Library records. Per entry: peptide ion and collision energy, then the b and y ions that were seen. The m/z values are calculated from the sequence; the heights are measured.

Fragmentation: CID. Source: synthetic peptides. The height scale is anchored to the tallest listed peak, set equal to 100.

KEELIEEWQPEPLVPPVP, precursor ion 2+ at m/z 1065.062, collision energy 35
409.245 ... 78 = y4
508.313 ... 2 = y5
613.356 ... 3 = b5
718.450 ... 4 = y7
742.398 ... 3 = b6
860.943 ... 2 = b14^2+
871.441 ... 5 = b7
909.470 ... 3 = b15^2+
944.545 ... 17 = y9
957.996 ... 3 = b16^2+
1007.530 ... 50 = b17^2+
1057.520 ... 2 = b8
1185.579 ... 30 = b9
1258.683 ... 3 = y11
1282.631 ... 1 = b10
1387.726 ... 2 = y12
1411.674 ... 7 = b11
1621.811 ... 4 = b13
1720.879 ... 100 = b14

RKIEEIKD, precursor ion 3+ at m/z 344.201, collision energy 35
134.045 ... 50 = y1
199.647 ... 6 = b3^2+
262.140 ... 18 = y2
264.169 ... 12 = b4^2+
285.203 ... 29 = b2
317.158 ... 6 = y5^2+
328.690 ... 26 = b5^2+
373.700 ... 6 = y6^2+
375.224 ... 21 = y3
385.232 ... 38 = b6^2+
398.287 ... 9 = b3
449.279 ... 100 = b7^2+
504.266 ... 18 = y4
527.330 ... 6 = b4
633.309 ... 9 = y5
656.373 ... 12 = b5
769.457 ... 18 = b6

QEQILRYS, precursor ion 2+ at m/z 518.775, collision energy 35
258.108 ... 12 = b2
269.113 ... 24 = y2
384.722 ... 6 = b6^2+
425.214 ... 94 = y3
454.745 ... 29 = y7^2+
466.253 ... 29 = b7^2+
499.251 ... 6 = b4
538.298 ... 100 = y4
612.335 ... 6 = b5
651.382 ... 29 = y5
768.436 ... 18 = b6
779.441 ... 24 = y6

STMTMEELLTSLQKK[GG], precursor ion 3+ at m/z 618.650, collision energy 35
189.087 ... 3 = b2
261.156 ... 5 = y1
359.216 ... 3 = y5^2+
389.251 ... 3 = y2
409.740 ... 6 = y6^2+
421.175 ... 1 = b4
466.282 ... 2 = y7^2+
517.309 ... 12 = y3
522.824 ... 2 = y8^2+
552.216 ... 3 = b5
587.346 ... 6 = y9^2+
630.393 ... 6 = y4
651.867 ... 9 = y10^2+
681.258 ... 1 = b6
717.425 ... 19 = y5
767.911 ... 40 = y12^2+
797.397 ... 4 = b14^2+
810.301 ... 2 = b7
818.473 ... 9 = y6
833.431 ... 100 = y13^2+
923.385 ... 1 = b8
931.557 ... 1 = y7

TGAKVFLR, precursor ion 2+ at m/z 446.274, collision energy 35
159.076 ... 11 = b2
175.119 ... 21 = y1
229.142 ... 2 = b5^2+
230.114 ... 6 = b3
288.203 ... 7 = y2
302.676 ... 3 = b6^2+
331.721 ... 21 = y5^2+
358.208 ... 11 = b4
359.218 ... 5 = b7^2+
367.240 ... 29 = y6^2+
395.750 ... 34 = y7^2+
435.271 ... 100 = y3
457.277 ... 14 = b5
534.340 ... 95 = y4
604.345 ... 18 = b6
662.435 ... 25 = y5
717.429 ... 11 = b7
733.472 ... 8 = y6
790.493 ... 2 = y7

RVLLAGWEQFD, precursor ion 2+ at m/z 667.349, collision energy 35
256.177 ... 1 = b2
281.113 ... 10 = y2
369.261 ... 6 = b3
398.745 ... 2 = b7^2+
409.172 ... 3 = y3
463.266 ... 2 = b8^2+
482.345 ... 9 = b4
527.296 ... 8 = b9^2+
538.214 ... 9 = y4
553.382 ... 15 = b5
600.830 ... 100 = b10^2+
610.404 ... 20 = b6
724.294 ... 4 = y5
781.315 ... 7 = y6
796.483 ... 22 = b7
852.352 ... 9 = y7
925.525 ... 10 = b8
965.436 ... 7 = y8
1053.584 ... 17 = b9
1078.520 ... 1 = y9

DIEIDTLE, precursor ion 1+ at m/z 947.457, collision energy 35
358.161 ... 3 = b3
471.245 ... 4 = b4
586.272 ... 5 = b5
590.303 ... 3 = y5
687.320 ... 27 = b6
719.346 ... 3 = y6
800.404 ... 100 = b7

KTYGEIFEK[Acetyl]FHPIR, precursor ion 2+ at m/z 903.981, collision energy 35
288.203 ... 1 = y2
385.256 ... 45 = y3
393.213 ... 1 = b3
450.235 ... 1 = b4
522.315 ... 40 = y4
558.303 ... 2 = y8^2+
579.277 ... 8 = b5
614.846 ... 2 = y9^2+
669.383 ... 28 = y5
679.367 ... 2 = y10^2+
692.361 ... 16 = b6
707.878 ... 10 = y11^2+
711.856 ... 2 = b11^2+
789.409 ... 40 = y12^2+
816.925 ... 2 = b13^2+
839.489 ... 100 = y6
968.531 ... 47 = y7
1115.600 ... 85 = y8
1138.578 ... 12 = b9
1228.684 ... 41 = y9
1285.646 ... 26 = b10
1357.726 ... 9 = y10
1414.748 ... 24 = y11
1422.705 ... 60 = b11
1519.758 ... 2 = b12
1577.811 ... 16 = y12
1632.842 ... 13 = b13
1678.859 ... 8 = y13

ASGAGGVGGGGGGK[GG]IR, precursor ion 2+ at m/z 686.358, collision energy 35
216.098 ... 1 = b3
287.135 ... 1 = b4
288.203 ... 4 = y2
344.156 ... 2 = b5
401.178 ... 2 = b6
408.228 ... 1 = y8^2+
436.738 ... 3 = y9^2+
486.273 ... 3 = y10^2+
500.246 ... 9 = b7
514.783 ... 5 = y11^2+
530.341 ... 5 = y3
542.760 ... 3 = b14^2+
543.294 ... 21 = y12^2+
557.268 ... 5 = b8
578.813 ... 10 = y13^2+
587.362 ... 6 = y4
599.302 ... 4 = b15^2+
607.323 ... 27 = y14^2+
614.289 ... 5 = b9
644.384 ... 11 = y5
650.839 ... 8 = y15^2+
671.311 ... 12 = b10
701.405 ... 11 = y6
728.332 ... 1 = b11
758.427 ... 17 = y7
785.354 ... 3 = b12
815.448 ... 25 = y8
842.375 ... 1 = b13
872.470 ... 100 = y9
971.538 ... 11 = y10
1028.560 ... 9 = y11
1084.513 ... 6 = b14
1085.581 ... 10 = y12
1197.597 ... 8 = b15